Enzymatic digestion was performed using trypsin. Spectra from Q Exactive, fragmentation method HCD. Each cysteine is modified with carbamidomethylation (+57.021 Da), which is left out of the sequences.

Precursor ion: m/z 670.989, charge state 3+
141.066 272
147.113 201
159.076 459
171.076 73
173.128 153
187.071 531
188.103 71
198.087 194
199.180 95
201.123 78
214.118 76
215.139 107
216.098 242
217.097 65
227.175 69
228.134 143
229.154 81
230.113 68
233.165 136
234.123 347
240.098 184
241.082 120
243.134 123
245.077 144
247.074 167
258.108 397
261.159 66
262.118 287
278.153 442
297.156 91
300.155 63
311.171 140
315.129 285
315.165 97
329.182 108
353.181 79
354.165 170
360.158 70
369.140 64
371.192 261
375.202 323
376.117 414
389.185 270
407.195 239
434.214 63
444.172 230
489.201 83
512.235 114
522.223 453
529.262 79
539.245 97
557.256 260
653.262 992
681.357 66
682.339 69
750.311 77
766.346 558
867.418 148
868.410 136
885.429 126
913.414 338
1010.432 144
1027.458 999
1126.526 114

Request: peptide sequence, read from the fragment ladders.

A precursor at m/z 670.989 with charge 3+ means a neutral mass of 2009.945 Da.

y ions, from the C-terminus, starting at water plus a proton (19.018):
y1 147.113: +128.095 = K
y2 278.153: +131.040 = M
y3 407.195: +129.042 = E
y4 522.223: +115.028 = D
y5 653.262: +131.039 = M
y6 766.346: +113.084 = L/I
y7 913.414: +147.068 = F
y8 1027.458: +114.044 = N
y9 1126.526: +99.068 = V
The gap from the last y ion to the whole peptide (MH+) is 884.43, which corresponds to an unassigned stretch

b series, read from the N-terminus, starting from a proton (1.007):
b? 187.071: +186.064 = a gap, perhaps W, or A + D, or E + G
b? 315.129: +128.058 = Q
b? 444.172: +129.043 = E
b? 557.256: +113.084 = L/I
b? 885.429: +328.173 = an unassigned stretch

Reading, N- to C-terminus: (186.064 Da)QEL(328.173 Da)VNFLMDEMK (unresolved stretches are given as masses). L is written for L/I.

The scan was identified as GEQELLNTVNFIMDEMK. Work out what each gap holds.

186.064 = GE (calculated 186.064)
328.173 = LNT (calculated 328.175)
Peptide mass: 2009.944 Da (calculated).

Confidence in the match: 99%
Marked peaks:
y1 147.113
a2 159.076
int. TV-CO 173.128
b2 187.071
int. NT-CO 188.103
int. NT-H2O 198.087
int. LL-CO 199.180
int. TV 201.123
int. VN 214.118
int. EL-CO 215.139
int. NT 216.098
int. LL 227.175
int. LN 228.134
int. EQ-CO 230.113
int. FI-CO 233.165
int. NF-CO 234.123
int. EQ-H2O 240.098
int. EL 243.134
int. DE 245.077
int. MD 247.074
int. EQ 258.108
int. FI 261.159
int. NF 262.118
y2 278.153
int. NTV-H2O 297.156
int. LNT-H2O 311.171
b3 315.129
int. NTV 315.165
int. LNT 329.182
int. QEL-H2O 353.181
int. IMD 360.158
int. QEL 371.192
int. NFI 375.202
int. MDE 376.117
y3-H2O 389.185
y3 407.195
b4 444.172
int. IMDE 489.201
y4 522.223
a5 529.262
b5-H2O 539.245
b5 557.256
y5 653.262
y6 766.346
b8-H2O 867.418
b8-NH3 868.410
b8 885.429
y7 913.414
y8-NH3 1010.432
y8 1027.458
y9 1126.526